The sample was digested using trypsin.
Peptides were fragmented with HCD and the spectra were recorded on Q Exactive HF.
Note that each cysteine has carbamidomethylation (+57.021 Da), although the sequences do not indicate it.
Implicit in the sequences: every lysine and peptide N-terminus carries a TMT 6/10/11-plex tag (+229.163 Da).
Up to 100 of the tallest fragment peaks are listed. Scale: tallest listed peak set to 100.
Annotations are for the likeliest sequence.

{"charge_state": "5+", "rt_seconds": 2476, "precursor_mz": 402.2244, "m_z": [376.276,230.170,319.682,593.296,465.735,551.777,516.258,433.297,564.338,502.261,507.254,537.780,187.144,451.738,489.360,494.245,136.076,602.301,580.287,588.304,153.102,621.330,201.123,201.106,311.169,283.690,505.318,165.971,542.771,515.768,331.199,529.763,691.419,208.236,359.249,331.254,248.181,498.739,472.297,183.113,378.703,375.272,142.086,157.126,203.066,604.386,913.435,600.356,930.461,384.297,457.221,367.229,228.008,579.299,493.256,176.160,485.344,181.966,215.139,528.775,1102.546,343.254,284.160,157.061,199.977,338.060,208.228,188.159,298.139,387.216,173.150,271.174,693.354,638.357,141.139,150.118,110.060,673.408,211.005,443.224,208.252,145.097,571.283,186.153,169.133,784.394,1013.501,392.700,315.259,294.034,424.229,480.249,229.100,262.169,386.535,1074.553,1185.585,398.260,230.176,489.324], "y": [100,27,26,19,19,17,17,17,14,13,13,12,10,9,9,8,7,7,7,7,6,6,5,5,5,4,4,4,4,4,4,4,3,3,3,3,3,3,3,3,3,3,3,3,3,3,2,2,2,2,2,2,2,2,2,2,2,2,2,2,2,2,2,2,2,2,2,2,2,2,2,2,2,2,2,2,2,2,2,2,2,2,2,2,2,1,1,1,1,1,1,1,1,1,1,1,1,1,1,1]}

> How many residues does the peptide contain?
Residue count: 13.

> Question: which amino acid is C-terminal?
Lysine, K.

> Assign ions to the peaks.
mz,ion
376.276,y_1
230.170,cleaved tag
319.682,b_3^2
593.296,b_8-18^2
465.735,b_5^2
551.777,b_7^2
516.258,b_6^2
507.254,b_6-18^2
187.144,internal TL-28
489.360,y_2
136.076,imm. Y
602.301,b_8^2
621.330,b_3-17
201.123,internal LS
311.169,b_3-17^2
505.318,b_2-18
542.771,b_7-18^2
691.419,y_4
359.249,y_1-17
183.113,internal LS-18
203.066,internal SD
604.386,y_3
913.435,b_5-17
930.461,b_5
457.221,b_5-17^2
367.229,b_1
215.139,internal TL
1102.546,b_7
693.354,b_10-18^2
638.357,b_3
673.408,y_4-18
784.394,b_4-17
1013.501,b_6-18
392.700,b_4-17^2
262.169,b_2^2
1074.553,a_7
1185.585,b_8-18

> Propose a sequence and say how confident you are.
HRDYETATLSDIK
ID confidence: 0.99

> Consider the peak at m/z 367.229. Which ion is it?
m/z 367.229 corresponds to b_1, i.e. the first residue (H), charge 1+.

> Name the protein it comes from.
Alpha-actinin-4 (ACTN4, O43707), residues 438 to 450.